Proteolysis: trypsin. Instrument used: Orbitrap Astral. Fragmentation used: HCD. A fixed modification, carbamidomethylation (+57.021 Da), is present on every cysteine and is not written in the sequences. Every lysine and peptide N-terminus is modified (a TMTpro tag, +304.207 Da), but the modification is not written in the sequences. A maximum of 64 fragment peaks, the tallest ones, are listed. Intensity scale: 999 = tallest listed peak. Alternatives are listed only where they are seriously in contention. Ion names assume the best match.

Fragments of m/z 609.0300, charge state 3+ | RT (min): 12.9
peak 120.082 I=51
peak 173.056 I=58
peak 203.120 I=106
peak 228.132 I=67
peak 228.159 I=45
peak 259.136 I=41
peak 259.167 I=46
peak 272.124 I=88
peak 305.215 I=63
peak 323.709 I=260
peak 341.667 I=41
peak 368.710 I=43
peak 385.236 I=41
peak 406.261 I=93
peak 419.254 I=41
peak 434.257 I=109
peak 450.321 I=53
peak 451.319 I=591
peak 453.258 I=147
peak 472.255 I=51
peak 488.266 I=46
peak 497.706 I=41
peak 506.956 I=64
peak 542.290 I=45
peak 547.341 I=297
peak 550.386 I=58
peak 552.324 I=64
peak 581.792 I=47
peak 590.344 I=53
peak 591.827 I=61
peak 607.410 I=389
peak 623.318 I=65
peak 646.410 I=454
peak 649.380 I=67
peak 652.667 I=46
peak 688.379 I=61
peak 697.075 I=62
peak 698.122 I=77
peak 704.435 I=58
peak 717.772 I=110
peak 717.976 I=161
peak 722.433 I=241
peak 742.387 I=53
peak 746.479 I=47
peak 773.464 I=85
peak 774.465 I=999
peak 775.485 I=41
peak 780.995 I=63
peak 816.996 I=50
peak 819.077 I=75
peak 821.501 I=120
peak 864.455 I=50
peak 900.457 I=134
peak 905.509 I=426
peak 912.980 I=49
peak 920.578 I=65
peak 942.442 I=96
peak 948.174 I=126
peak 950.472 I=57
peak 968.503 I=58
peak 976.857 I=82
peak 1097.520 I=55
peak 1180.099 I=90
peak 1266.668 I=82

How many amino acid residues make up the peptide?
Residues: 11.

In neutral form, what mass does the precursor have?
The value is 1824.068 Da, the product of (m/z − 1.00728) and 3.

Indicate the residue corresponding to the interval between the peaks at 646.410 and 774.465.
The observed gap, 128.055, agrees with the residue mass of glutamine (Q), 128.059.

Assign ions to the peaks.
173.056 = internal-DG, 228.132 = internal-VQ, 272.124 = internal-VDG, 305.215 = whole tag, 406.261 = a1, 434.257 = b1, 451.319 = y1, 472.255 = internal-LVQM, 547.341 = b2, 550.386 = y2, 590.344 = y8++, 607.410 = y3, 646.410 = b3, 704.435 = y4-H2O, 722.433 = y4, 774.465 = b4, 821.501 = y5, 905.509 = b5, 920.578 = y6

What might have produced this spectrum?
1. ELVQMVVDGVK | 99%

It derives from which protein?
Creatine kinase B-type (CKB, P12277), residues 348 to 358.